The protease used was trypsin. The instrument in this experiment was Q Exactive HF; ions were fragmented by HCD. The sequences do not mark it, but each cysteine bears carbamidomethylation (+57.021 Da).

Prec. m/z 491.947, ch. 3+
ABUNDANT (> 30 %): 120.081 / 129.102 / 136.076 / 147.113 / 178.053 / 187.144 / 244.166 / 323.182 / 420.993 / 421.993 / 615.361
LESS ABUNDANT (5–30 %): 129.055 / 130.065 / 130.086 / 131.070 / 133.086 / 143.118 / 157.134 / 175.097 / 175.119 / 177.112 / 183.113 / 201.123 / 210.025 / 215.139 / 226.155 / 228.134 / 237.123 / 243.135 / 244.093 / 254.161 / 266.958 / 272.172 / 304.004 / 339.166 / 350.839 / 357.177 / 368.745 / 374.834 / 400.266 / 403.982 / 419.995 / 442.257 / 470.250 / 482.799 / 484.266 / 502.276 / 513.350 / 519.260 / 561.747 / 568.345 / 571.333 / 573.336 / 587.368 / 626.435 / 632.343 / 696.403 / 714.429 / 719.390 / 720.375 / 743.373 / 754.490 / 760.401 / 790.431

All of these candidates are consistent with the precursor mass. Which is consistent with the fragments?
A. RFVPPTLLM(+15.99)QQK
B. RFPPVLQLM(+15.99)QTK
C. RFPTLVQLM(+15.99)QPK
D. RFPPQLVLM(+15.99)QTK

Choose C, RFPTLVQLM(+15.99)QPK.

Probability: 99%
Marked peaks: F immonium 120.081 | y1-H2O 129.102 | y1-NH3 130.086 | y1 147.113 | y2-H2O 226.155 | y2 244.166 | b4-H2O 484.266 | b4 502.276 | y4 519.260 | y5-CH4SO 568.345 | a5 587.368 | b5 615.361 | y5 632.343 | y6-CH4SO 696.403 | b6 714.429 | y6-NH3 743.373 | y6 760.401